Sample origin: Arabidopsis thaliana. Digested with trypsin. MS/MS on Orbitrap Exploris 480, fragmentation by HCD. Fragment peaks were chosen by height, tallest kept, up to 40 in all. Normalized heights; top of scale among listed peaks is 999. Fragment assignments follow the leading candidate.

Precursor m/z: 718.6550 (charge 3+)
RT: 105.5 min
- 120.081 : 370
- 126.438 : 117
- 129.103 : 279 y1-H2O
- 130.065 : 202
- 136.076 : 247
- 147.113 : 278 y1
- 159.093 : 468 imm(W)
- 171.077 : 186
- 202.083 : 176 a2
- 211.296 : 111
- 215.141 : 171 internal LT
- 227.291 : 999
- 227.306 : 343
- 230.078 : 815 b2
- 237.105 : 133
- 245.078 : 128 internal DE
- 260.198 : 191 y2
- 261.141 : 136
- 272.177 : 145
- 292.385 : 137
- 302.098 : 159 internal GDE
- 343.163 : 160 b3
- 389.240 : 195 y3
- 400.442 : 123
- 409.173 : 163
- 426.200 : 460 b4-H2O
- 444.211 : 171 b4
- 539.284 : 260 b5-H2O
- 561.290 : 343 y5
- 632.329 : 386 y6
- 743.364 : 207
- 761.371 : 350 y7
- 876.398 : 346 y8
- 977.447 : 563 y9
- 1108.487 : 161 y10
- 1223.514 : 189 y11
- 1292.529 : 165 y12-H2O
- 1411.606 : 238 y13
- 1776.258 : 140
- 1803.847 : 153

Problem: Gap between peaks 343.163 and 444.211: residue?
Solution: The step is 101.048; threonine (T) has residue mass 101.048 and matches it.

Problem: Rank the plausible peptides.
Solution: DNLTLWTSDMTDEAGDEIK
Confidence in the match: high

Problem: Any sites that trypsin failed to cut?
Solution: No, none.

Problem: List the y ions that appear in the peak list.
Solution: y1, y2, y3, y5, y6, y7, y8, y9, y10, y11 and y13.

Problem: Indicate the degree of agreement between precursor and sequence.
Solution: The calculated m/z equals 718.6563; accordingly, the error equals -1.8 ppm.